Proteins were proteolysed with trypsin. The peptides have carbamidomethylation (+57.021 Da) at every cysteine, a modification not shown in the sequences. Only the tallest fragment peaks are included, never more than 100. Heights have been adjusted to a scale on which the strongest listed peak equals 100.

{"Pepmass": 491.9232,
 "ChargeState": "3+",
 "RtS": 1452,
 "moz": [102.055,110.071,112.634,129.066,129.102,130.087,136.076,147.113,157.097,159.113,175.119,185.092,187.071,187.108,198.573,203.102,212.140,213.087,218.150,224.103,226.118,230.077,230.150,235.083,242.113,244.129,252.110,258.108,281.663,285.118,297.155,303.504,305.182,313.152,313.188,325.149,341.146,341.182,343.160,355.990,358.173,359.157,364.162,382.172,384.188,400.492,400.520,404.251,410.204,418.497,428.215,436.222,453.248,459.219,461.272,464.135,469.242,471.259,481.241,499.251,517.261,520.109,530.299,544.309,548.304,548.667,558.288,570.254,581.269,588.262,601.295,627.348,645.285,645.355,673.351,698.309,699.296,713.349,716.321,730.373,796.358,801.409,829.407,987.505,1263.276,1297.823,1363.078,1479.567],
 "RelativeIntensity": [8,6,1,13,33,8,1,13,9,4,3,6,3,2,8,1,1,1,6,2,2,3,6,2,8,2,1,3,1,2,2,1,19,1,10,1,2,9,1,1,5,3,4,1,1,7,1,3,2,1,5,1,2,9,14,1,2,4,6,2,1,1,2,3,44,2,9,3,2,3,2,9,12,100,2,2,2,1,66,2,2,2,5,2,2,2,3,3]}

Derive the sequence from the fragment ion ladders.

The 3+ precursor ion, m/z 491.9232, has neutral mass 1472.748 Da.

Reading the y ions from the C-terminus, with water plus a proton (19.018) as the start:
y1 147.113: +128.095 = K
y2 218.150: +71.037 = A
y3 305.182: +87.032 = S
y4 404.251: +99.069 = V
y5 461.272: +57.021 = G
y6 548.304: +87.032 = S
y7 645.355: +97.051 = P
y? 987.505: +342.150 = a gap of unknown composition
MH+ - last y ion: 486.25 = a gap of unknown composition

Reading the b ions from the N-terminus, with a proton (1.007) as the start:
b? 129.066: +128.059 = maybe Q, or A + G; order not shown
b? 258.108: +129.042 = E
b? 359.157: +101.049 = T
b? 601.295: +242.138 = maybe E + L/I, or K + N; order not shown
b? 716.321: +115.026 = D
b? 829.407: +113.086 = L/I

b 359.157 plus y 987.505 differs from the neutral mass plus two protons by 128.10 = K
b 601.295 plus y 987.505 differs from the neutral mass plus two protons by 114.04 = N

From these steps alone: {128.059}ETKNDLPSGVSAK. L = Leu or Ile.

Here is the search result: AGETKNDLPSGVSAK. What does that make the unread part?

AG accounts for the 128.059 gap (calc. 128.059).
Whole peptide: calculated 1472.747 Da, measured 1472.748.

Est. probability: 99%
Fragment ions: [(102.055, "imm E"), (129.066, "b(2)"), (129.102, "y(1)-18"), (130.087, "y(1)-17"), (147.113, "y(1)"), (157.097, "int GV"), (159.113, "int VS-28"), (185.092, "int PS"), (187.071, "int GE"), (187.108, "int VS"), (212.140, "int TK-18"), (218.150, "y(2)"), (224.103, "int PSG-18"), (230.077, "int ND"), (230.150, "int TK"), (242.113, "int PSG"), (244.129, "b(5)^2+"), (258.108, "b(3)"), (305.182, "y(3)"), (341.146, "b(4)-18"), (341.182, "int PSGV"), (343.160, "int NDL"), (358.173, "int KND"), (359.157, "b(4)"), (404.251, "y(4)"), (428.215, "int PSGVS"), (459.219, "int TKND"), (461.272, "y(5)"), (469.242, "b(5)-18"), (471.259, "int KNDL"), (499.251, "int PSGVSA"), (530.299, "y(6)-18"), (548.304, "y(6)"), (601.295, "b(6)"), (627.348, "y(7)-18"), (645.355, "y(7)"), (673.351, "y(13)^2+"), (698.309, "b(7)-18"), (699.296, "b(7)-17"), (716.321, "b(7)"), (801.409, "a(8)"), (829.407, "b(8)"), (987.505, "y(10)")]